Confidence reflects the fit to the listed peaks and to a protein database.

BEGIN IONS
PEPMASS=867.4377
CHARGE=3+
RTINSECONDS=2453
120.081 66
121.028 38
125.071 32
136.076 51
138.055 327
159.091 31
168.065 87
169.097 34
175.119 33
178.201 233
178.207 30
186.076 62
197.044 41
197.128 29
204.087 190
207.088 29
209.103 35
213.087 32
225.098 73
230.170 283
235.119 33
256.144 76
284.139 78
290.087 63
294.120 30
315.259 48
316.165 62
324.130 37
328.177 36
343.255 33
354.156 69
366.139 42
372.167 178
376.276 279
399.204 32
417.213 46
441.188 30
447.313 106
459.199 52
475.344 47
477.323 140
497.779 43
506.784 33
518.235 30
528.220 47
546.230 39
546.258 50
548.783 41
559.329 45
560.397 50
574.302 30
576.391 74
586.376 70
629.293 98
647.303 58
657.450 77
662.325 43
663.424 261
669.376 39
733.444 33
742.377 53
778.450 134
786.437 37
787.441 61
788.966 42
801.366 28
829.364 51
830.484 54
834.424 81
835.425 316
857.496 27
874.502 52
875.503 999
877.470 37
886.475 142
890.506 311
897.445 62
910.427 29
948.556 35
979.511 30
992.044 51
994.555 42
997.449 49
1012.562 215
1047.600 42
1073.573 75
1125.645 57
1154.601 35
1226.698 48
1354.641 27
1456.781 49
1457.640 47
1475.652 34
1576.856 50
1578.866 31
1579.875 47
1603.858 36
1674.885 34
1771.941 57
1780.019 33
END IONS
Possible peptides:
1. YAHSSPWPAFTETIHPDSVTK[TMT6plex], 99%
Chemical formula: C117[13C]4H175N28[15N]O35
Precursor error: +0.1 ppm
Share of listed intensity explained: 55%
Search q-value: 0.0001
Residues whose order the peaks leave open: Y1-H3, T11-E12
Assigned peaks:
- immonium F, 120.081
- immonium Y, 136.076
- immonium W, 159.091
- int(PA), 169.097
- int(HS-H2O), 207.088
- int(AH), 209.103
- int(PD), 213.087
- int(HS), 225.098
- cleaved tag, 230.170
- int(HP), 235.119
- int(PW-CO), 256.144
- int(PW), 284.139
- int(PAF), 316.165
- b3-H2O+, 354.156
- b3+, 372.167
- y1+, 376.276
- int(PAFT), 417.213
- b4-H2O+, 441.188
- b4+, 459.199
- y2+, 477.323
- y7-H2O++, 497.779
- y7++, 506.784
- a5+, 518.235
- b5-H2O+, 528.220
- b5+, 546.230
- int(PAFTE), 546.258
- y3+, 576.391
- int(PAFTET), 647.303
- y4+, 663.424
- y5+, 778.450
- a7+, 801.366
- b7+, 829.364
- y6-H2O+, 857.496
- y6+, 875.503
- y14-H2O++, 877.470
- y14++, 886.475
- y15++, 979.511
- y7-H2O+, 994.555
- b9+, 997.449
- y7+, 1012.562
- y8+, 1125.645
- y9+, 1226.698
- y11+, 1456.781
- b13-H2O+, 1457.640
- b13+, 1475.652
- y12+, 1603.858
- y13+, 1674.885
- y14+, 1771.941

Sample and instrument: The biological source of the sample is Mus musculus. The sample: run type: fraction series; material: liver; genotype: Hlcs floxed; time: 24 h fasted; tmt mix: eGFP-injected control and iCre-injected Hlcs liver knockout; fraction: 1. The digestion used trypsin. Mass spectrometer Orbitrap Fusion Lumos, fragmentation HCD.